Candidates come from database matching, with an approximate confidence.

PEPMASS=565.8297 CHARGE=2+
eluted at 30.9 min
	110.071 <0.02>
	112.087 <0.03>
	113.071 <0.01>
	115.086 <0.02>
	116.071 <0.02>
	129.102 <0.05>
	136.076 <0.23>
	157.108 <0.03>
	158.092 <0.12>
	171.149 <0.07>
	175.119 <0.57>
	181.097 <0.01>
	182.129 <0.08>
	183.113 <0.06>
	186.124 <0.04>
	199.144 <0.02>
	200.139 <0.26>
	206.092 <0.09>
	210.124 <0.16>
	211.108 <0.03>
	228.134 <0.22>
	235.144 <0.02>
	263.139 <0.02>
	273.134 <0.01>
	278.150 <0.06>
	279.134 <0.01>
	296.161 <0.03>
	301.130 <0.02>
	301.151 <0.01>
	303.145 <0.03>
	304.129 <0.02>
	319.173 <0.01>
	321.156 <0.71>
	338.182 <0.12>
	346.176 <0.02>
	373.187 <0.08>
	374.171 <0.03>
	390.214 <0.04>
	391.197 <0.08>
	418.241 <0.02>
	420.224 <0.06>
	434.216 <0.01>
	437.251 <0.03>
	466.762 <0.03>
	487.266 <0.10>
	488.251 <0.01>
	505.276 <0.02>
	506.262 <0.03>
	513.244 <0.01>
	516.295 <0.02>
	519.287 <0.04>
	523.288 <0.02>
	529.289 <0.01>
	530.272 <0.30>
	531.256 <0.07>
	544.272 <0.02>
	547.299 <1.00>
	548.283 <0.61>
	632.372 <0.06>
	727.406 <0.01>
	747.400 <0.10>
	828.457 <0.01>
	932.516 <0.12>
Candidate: VVGKDLTVSGR
Confidence: high, 99%
Modified residues: none
Error: -0.6 ppm
Share of listed intensity explained: 20%
Backbone bonds with an ion: 8 of 10
Protein match: EKC/KEOPS complex subunit LAGE3 (LAGE3, Q14657)
Organism: Homo sapiens
Precursor neutral mass: 1129.645 Da
Fragment annotation: y1 at 175.12, y1-NH3 at 158.09, y9 at 932.52, y7 at 747.40, a2 at 171.15, y6 at 632.37, y5 at 519.29, Imm-R-NH3 at 112.09, y9²⁺ at 466.76, y1-H2O at 157.11, y10²⁺ at 516.30, y4 at 418.24, b2 at 199.14, y3 at 319.17

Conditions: Taxon: Homo sapiens. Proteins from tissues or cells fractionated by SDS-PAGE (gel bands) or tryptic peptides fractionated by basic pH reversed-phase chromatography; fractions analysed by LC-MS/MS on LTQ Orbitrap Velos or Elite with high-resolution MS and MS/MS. Enzyme used for proteolysis: trypsin. The spectra were recorded with HCD fragmentation.